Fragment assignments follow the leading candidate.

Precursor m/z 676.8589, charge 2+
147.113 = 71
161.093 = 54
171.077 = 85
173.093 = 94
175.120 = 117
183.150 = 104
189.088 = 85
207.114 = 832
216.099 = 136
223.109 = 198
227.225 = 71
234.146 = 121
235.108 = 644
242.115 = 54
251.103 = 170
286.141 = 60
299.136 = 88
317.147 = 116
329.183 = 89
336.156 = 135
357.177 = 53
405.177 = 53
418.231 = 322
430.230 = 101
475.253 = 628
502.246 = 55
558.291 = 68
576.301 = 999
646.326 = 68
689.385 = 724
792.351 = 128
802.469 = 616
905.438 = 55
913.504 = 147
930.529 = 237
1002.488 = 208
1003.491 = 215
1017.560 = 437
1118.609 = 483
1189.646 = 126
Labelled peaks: y1 = 147.113; y2 = 234.146; y4 = 418.231; y5 = 475.253; y6 = 576.301; y7 = 689.385; y8 = 802.469; y9 = 930.529; y10 = 1017.560; y11 = 1118.609; y12 = 1189.646; b2 = 235.108; b3 = 336.156; y6-H2O = 558.291; y9-NH3 = 913.504; b4-H2O = 405.177; b6-H2O = 646.326; a2 = 207.114; internal TS-CO = 161.093; internal TS-H2O = 171.077; internal AT = 173.093; internal TS = 189.088; internal SQ = 216.099; internal GPS = 242.115; internal TSQ-H2O = 299.136; internal TSQ = 317.147; internal SQL = 329.183; internal TSQL = 430.230
Call: YATSQLITGPSSK (0.99)
Modifications: none
Backbone bonds with an ion: 11 of 12
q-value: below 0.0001
Observed mass: 1351.703 Da

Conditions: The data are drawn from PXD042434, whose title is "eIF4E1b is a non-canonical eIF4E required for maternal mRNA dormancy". Derived from Danio rerio. Digest: trypsin. Fragmentation was done with HCD.